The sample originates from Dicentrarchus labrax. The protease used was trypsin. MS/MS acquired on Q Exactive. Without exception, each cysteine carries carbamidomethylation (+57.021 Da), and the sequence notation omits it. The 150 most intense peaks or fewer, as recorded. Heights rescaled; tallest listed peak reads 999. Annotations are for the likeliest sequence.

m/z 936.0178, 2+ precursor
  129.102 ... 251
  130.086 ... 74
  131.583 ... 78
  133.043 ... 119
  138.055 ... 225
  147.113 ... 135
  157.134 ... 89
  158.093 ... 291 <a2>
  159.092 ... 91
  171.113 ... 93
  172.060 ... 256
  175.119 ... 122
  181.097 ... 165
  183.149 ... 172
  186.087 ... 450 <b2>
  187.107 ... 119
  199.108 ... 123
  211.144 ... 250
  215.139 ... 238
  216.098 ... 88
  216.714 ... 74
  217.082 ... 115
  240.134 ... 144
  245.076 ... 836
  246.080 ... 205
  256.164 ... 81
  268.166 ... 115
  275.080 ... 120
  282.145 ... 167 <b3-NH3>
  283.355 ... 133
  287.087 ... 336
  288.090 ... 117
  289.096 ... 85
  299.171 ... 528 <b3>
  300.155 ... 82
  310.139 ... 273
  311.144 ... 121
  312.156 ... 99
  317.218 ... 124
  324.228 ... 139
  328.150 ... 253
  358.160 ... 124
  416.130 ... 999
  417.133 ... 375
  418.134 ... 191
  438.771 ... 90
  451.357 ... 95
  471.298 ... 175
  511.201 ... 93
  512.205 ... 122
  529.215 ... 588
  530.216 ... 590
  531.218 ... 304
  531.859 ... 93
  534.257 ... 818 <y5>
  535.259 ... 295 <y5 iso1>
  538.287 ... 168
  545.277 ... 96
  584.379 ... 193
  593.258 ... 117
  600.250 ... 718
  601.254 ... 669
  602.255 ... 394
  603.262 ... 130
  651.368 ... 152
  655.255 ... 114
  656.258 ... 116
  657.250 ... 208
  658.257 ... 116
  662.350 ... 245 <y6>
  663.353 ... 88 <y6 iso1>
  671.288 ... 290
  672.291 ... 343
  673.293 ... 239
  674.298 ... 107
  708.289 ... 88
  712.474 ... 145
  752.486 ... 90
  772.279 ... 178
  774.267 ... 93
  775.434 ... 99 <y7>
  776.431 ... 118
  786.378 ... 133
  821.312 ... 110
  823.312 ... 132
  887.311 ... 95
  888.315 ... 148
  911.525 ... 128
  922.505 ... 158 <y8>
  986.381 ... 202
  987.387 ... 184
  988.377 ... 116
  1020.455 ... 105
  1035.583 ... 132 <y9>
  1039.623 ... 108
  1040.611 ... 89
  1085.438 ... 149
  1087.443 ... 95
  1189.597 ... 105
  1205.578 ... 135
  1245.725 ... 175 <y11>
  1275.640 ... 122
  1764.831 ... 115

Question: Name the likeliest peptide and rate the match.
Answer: NAIPTEPILFLKPPSAY
Assignment confidence: very high
Competing matches: n/a

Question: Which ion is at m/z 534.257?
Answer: m/z 534.257 is identified as y5, representing the last 5 residues (PPSAY), charge 1+.

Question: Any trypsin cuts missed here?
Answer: There are none.

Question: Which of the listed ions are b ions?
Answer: b2 and b3.